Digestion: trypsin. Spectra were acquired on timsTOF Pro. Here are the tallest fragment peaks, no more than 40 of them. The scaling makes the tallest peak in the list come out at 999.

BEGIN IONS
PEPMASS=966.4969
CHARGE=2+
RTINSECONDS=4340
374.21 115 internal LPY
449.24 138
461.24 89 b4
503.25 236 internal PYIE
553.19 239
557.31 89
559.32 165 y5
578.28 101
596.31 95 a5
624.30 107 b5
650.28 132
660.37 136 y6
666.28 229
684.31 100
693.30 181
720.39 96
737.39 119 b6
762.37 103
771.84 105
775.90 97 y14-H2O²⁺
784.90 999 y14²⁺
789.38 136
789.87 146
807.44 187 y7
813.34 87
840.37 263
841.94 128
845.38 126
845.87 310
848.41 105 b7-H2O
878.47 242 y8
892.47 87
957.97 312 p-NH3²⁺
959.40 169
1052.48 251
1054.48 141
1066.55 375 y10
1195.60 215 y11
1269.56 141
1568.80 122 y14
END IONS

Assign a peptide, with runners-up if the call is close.
YSLPYIETSAFTAQNVK [99%]

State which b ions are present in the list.
b4, b5 and b6.

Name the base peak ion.
The peak at m/z 784.90 is the ion y14²⁺, which here means the last 14 residues (PYIETSAFTAQNVK), charge 2+.